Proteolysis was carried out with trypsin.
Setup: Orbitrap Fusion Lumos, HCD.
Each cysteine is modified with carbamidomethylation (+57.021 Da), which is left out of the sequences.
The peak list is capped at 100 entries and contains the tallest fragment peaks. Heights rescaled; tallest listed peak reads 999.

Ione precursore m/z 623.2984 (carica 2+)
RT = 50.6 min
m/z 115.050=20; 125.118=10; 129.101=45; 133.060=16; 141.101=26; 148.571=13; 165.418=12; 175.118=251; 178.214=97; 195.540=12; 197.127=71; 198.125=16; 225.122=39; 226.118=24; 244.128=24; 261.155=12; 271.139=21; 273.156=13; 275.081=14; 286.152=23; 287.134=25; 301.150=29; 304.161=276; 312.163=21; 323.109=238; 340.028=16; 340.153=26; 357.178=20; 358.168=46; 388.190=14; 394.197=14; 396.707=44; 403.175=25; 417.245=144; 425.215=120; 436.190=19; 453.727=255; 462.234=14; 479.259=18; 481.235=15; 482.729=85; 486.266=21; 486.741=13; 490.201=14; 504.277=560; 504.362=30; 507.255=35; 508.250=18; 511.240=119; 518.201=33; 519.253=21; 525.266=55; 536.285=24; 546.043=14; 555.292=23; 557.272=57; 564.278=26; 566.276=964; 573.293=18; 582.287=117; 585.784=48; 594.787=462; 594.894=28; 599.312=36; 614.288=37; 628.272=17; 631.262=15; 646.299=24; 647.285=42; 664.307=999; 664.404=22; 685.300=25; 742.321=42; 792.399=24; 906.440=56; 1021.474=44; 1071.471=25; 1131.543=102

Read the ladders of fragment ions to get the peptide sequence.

Precursor m/z 623.2984, charge 2+, neutral mass 1244.582 Da.

y series, read from the C-terminus, starting from water plus a proton (19.018):
y1 175.118: +156.100 = R
y2 304.161: +129.043 = E
y3 417.245: +113.084 = L/I
y4 504.277: +87.032 = S
y5 664.307: +160.030 = C(+57.02)
y? 906.440: +242.133 = possibly E + L/I, or K + N (order not shown)
y? 1021.474: +115.034 = D
Final y -> MH+: 224.12 = an unread stretch

b ions: N-terminus first, starting mass one proton (1.007):
b? 225.122: +224.115 = an unread stretch
b? 340.153: +115.031 = D
b? 582.287: +242.134 = possibly E + L/I, or K + N (order not shown)
b? 742.321: +160.034 = C(+57.02)
b? 1071.471: +329.150 = an unread stretch
Going from the last b ion to the whole peptide (MH+ minus water): 156.11 = R

These steps get as far as <224.115>D<242.134>CSLER, leaving the gaps open. Each L may be isoleucine.

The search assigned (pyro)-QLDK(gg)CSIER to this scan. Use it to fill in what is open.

Gap 224.115 -> (pyro)-QL (224.116)
Gap 242.134 -> K(gg) (242.138)
Peptide mass: 1244.582 Da (calculated).

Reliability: high, 99%
Ion assignments: 664.307 y5, 504.277 y4, 304.161 y2, 453.727 y6^2+, 175.118 y1, 417.245 y3, 511.240 y7^2+, 582.287 b4, 197.127 a2, 906.440 y6, 1021.474 y7, 647.285 y5-NH3, 742.321 b5, 225.122 b2, 614.288 parent-H2O^2+, 518.201 int DK(gg)C, 340.153 b3, 564.278 b4-H2O, 403.175 int K(gg)C, 1071.471 b8, 287.134 y2-NH3, 646.299 y5-H2O, 244.128 y4-NH3^2+, 286.152 y2-H2O, 486.266 y4-H2O